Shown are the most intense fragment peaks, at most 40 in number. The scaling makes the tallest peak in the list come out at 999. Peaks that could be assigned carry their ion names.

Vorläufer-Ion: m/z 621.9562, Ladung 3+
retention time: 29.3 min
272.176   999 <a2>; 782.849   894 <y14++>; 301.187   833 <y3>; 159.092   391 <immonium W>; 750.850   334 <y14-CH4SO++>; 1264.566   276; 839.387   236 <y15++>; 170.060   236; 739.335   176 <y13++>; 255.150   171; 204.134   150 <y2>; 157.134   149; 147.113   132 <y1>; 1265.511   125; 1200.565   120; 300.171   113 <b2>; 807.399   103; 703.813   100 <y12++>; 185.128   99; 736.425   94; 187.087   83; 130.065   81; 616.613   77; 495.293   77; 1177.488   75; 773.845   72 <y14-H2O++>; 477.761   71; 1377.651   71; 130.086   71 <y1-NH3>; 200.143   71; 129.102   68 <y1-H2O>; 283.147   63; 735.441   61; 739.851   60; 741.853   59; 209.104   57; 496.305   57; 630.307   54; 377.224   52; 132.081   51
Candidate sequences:
1. WISAM[Oxidation]EDQLRSDDPGK: 99%
Modifications: oxidation on M5; Chemical formula: C78H122N22O29S; Monoisotopic mass: 1862.8469 Da; Precursor mass error: -0.1 ppm; Explained intensity: 65%; Bonds covered: 7 of 15; From protein: Spectrin beta chain, erythrocytic (SPTB, P11277); Location: 1394-1409; Taxon: Homo sapiens; Neutral mass: 1862.847 Da; Residues the ladder does not order: M5-D13

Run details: The sample was taken from Homo sapiens. Digestion of the proteins employed trypsin. Frag. method: HCD.